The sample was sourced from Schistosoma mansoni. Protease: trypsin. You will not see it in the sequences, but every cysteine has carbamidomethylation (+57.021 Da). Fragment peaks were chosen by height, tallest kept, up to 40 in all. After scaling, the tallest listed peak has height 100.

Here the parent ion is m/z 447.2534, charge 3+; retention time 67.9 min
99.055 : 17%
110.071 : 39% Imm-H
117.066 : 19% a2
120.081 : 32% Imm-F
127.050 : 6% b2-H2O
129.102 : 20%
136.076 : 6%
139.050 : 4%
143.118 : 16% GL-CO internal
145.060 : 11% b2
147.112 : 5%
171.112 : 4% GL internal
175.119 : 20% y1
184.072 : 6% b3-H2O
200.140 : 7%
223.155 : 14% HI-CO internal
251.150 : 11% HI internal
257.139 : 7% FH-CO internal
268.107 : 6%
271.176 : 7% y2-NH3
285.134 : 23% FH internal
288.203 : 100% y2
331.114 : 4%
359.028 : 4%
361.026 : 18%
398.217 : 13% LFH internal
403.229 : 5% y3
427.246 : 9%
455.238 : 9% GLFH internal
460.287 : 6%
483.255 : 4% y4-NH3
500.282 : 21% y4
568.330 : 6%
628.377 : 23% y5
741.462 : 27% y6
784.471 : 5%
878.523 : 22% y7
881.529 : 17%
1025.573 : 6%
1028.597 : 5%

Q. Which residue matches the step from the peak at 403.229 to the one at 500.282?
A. It works out to 97.053, which fits proline (P) (residue mass 97.053).

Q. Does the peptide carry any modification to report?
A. No, none.

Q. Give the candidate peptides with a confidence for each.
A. GSGLFHIKPDLR
Est. probability: 0.99

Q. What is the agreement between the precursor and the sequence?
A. Calc. m/z 447.2542, error -1.8 ppm.

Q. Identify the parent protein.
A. NADH-cytochrome b5 reductase (G4LXR9), residues 156 to 167.

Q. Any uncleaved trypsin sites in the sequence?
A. None.